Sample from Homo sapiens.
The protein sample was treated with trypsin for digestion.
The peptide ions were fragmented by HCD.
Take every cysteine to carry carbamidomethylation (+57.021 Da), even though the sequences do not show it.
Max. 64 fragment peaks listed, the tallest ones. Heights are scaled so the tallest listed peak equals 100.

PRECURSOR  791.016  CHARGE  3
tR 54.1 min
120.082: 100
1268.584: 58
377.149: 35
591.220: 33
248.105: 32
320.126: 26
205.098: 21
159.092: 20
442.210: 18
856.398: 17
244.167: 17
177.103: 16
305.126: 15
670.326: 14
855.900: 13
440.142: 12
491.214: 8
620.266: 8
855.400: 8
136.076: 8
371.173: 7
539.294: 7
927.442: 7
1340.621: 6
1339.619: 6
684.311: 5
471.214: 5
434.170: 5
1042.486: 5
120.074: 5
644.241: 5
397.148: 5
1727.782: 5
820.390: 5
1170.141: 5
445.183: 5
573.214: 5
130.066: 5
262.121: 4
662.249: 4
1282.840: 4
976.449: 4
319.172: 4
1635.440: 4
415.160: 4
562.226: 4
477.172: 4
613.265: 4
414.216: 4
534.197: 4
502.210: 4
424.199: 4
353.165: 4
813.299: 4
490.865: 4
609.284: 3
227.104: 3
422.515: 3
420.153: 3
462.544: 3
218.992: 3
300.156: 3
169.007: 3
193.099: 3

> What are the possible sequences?
[Carbamyl]-GFGDGGGAPSWAPEDAWMGTHPK - near certain

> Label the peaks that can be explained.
[(244.167, "y_2"), (539.294, "y_5"), (670.326, "y_6"), (856.398, "y_7"), (927.442, "y_8"), (1042.486, "y_9"), (1268.584, "y_11"), (1339.619, "y_12"), (855.400, "y_15^2"), (976.449, "y_19^2"), (248.105, "b_2"), (305.126, "b_3"), (420.153, "b_4"), (477.172, "b_5"), (534.197, "b_6"), (591.220, "b_7"), (662.249, "b_8"), (573.214, "b_7-H2O"), (644.241, "b_8-H2O"), (177.103, "FG-CO internal"), (205.098, "FG internal"), (227.104, "PE internal"), (320.126, "FGD internal"), (353.165, "PSW-H2O internal"), (371.173, "PSW internal"), (377.149, "FGDG internal"), (442.210, "APSW internal"), (120.082, "F immonium"), (159.092, "W immonium"), (855.900, "y_15^2 13C"), (1340.621, "y_12 13C")]

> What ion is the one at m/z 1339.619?
m/z 1339.619 is labelled y_12, which refers to the last 12 residues (APEDAWMGTHPK), charge 1+.

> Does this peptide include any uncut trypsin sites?
Missed cleavages: none.